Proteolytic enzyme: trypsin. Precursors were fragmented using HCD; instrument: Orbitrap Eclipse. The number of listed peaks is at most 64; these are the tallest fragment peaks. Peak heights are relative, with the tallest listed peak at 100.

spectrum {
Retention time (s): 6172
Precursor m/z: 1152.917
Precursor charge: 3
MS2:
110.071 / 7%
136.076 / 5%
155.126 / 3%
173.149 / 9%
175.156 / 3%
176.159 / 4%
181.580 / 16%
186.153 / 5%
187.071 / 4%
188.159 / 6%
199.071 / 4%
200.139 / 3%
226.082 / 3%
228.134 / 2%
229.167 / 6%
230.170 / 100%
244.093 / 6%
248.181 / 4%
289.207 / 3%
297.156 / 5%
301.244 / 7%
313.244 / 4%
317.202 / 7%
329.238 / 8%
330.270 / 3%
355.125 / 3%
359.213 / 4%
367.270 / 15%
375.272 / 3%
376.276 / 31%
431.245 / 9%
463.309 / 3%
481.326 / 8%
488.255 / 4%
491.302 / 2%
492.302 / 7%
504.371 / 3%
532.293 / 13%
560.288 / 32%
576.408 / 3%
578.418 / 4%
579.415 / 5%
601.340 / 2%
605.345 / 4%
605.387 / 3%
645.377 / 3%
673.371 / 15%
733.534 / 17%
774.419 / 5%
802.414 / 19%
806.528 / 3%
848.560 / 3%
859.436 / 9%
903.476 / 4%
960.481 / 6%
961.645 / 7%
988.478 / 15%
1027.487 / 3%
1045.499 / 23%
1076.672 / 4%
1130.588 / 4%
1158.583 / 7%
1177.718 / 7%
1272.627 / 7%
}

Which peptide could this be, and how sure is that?
[TMT6plex]-SNELEGEGINLS[Phospho]EQGGENITDLDK[TMT6plex]K[TMT6plex] (confidence 0.95)

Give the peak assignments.
230.170 -> cleaved tag; 560.288 -> b3+; 376.276 -> y1+; 1045.499 -> b8+; 802.414 -> b5+; 733.534 -> y2+; 673.371 -> b4+; 988.478 -> b7+; 367.270 -> y2++; 532.293 -> a3+; 859.436 -> b6+; 431.245 -> b2+; 481.326 -> y4++; 1158.583 -> b9+; 1177.718 -> y6+; 317.202 -> b1+; 961.645 -> y4+; 1272.627 -> b10+; 244.093 -> int NE; 960.481 -> a7+; 774.419 -> a5+; 1076.672 -> y5+; 1130.588 -> a9+; 187.071 -> int EG; 645.377 -> a4+; 289.207 -> a1+; 1027.487 -> b8-H2O+; 848.560 -> y3+; 226.082 -> int NE-H2O; 200.139 -> int IN-CO; 228.134 -> int IN

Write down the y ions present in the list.
y1, y2, y3, y4, y5 and y6.

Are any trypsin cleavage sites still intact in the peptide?
Yes: after K24 (1 in all).